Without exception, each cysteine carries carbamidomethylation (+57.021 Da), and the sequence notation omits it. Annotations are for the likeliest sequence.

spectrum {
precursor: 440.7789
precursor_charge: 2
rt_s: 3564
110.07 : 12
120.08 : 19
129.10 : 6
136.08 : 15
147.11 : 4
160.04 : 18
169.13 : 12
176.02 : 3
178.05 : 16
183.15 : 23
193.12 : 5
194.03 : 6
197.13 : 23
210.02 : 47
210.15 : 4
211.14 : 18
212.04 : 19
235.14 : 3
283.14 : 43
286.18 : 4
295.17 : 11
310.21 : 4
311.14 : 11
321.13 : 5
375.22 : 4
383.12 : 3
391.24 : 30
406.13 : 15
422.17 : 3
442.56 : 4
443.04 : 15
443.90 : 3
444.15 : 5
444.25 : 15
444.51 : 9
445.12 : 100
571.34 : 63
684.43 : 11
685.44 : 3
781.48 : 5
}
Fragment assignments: 375.22 y3; 571.34 y5; 286.18 y5^2; 684.43 y6; 781.48 y7; 391.24 y7^2; 197.13 b2; 310.21 b3; 169.13 a2
Top hit: VPLPVDKL, fairly high, 95%
Chemical formula: C42H73N9O11
Calculated monoisotopic mass: 879.5430 Da
Precursor error: +0.3 ppm
Share of listed intensity explained: 25%
Cleavages seen: 4 of 7
Taxon: Homo sapiens
Precursor neutral mass: 879.543 Da
Cleavage: one end was not made by the enzyme

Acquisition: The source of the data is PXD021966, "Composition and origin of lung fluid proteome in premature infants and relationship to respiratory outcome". Sample organism: Homo sapiens. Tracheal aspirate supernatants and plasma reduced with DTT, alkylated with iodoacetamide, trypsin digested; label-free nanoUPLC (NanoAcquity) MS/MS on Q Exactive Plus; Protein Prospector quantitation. Sample details: material: tracheal aspirate; clinical group: intubated premature infant with lung injury. Peptides were produced with trypsin as the protease. Peptide fragmentation: HCD.